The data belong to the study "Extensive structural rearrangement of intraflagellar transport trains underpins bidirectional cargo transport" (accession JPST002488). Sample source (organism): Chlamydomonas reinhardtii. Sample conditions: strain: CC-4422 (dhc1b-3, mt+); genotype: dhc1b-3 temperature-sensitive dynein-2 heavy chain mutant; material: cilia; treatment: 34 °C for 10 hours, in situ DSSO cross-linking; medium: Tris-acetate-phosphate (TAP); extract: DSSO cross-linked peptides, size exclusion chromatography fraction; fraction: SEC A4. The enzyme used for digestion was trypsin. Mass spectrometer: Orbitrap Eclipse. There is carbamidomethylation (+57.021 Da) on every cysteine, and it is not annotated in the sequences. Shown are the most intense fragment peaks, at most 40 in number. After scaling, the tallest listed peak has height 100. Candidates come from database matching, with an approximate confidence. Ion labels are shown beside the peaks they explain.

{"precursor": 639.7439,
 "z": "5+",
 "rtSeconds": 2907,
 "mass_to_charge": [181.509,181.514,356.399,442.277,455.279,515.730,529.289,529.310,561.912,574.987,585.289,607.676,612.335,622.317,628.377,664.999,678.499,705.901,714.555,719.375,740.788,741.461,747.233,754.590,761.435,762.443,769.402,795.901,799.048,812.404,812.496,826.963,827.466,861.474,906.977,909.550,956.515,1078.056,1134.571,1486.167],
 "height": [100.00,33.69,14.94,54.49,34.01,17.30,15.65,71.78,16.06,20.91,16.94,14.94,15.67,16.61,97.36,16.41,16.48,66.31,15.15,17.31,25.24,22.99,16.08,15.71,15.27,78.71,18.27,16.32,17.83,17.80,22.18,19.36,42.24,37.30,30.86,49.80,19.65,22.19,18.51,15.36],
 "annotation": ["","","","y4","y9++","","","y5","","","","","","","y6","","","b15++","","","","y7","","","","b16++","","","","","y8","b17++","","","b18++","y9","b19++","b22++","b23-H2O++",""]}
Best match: EKVLELTGGKGAAGVLECVAGDMPAIVSPAVR [probable, 90%]
Monoisotopic mass: 3193.6839 Da
Precursor error: -0.2 ppm
Explained intensity: 51%
Protein: Enoyl reductase (ER) domain-containing protein (CHLRE_11g476550v5, A8J6Y3)
Protein positions: 220-251
Organism: Chlamydomonas reinhardtii
Measured neutral mass: 3193.683 Da
Order not shown by the fragments: E1-V15, A20-D22, P29-R32